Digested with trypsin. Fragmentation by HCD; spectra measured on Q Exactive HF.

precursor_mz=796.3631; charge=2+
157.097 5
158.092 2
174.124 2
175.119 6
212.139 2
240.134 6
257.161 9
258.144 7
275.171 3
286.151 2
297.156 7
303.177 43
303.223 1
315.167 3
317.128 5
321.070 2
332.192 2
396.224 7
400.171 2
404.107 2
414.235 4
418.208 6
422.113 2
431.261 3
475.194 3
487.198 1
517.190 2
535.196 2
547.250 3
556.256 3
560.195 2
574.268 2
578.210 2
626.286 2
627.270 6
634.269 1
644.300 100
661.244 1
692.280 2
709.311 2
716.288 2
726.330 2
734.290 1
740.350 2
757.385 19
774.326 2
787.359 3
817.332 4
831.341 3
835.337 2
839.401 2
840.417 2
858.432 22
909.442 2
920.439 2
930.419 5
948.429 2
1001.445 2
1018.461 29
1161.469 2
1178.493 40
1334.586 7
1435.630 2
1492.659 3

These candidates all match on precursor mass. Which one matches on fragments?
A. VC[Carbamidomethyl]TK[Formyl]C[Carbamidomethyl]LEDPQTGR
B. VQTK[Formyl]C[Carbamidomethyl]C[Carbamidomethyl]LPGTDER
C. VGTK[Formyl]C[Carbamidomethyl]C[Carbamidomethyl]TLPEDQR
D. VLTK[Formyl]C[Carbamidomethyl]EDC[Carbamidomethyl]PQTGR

C, namely VGTK[Formyl]C[Carbamidomethyl]C[Carbamidomethyl]TLPEDQR. Per candidate, the matched b and y ions number 3 for A, 3 for B, 20 for C and 3 for D.

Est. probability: 90%
What each peak is: 644.300: y5, 303.177: y2, 1178.493: y9, 1018.461: y8, 858.432: y7, 757.385: y6, 258.144: b3, 396.224: b4-H2O, 297.156: internal-GTK[Formyl]-H2O, 1334.586: y10, 240.134: b3-H2O, 627.270: y5-NH3, 418.208: y3, 175.119: y1, 317.128: internal-K[Formyl]C[Carbamidomethyl], 930.419: b8-H2O, 157.097: b2, 817.332: b7-H2O, 414.235: b4, 315.167: internal-GTK[Formyl], 1492.659: y12, 787.359: precursor-H2O^2, 475.194: internal-GTK[Formyl]C[Carbamidomethyl], 547.250: y4, 556.256: b5-H2O, 1161.469: y9-NH3, 578.210: internal-TK[Formyl]C[Carbamidomethyl]C[Carbamidomethyl], 1001.445: y8-NH3, 286.151: y2-NH3, 920.439: a8, 321.070: internal-C[Carbamidomethyl]C[Carbamidomethyl], 948.429: b8, 158.092: y1-NH3, 740.350: y6-NH3, 404.107: internal-C[Carbamidomethyl]C[Carbamidomethyl]T-H2O, 835.337: b7, 716.288: b6-H2O, 626.286: y5-H2O, 574.268: b5, 1435.630: y11, 535.196: internal-C[Carbamidomethyl]C[Carbamidomethyl]TL, 709.311: b12^2, 840.417: y7-H2O, 422.113: internal-C[Carbamidomethyl]C[Carbamidomethyl]T, 734.290: b6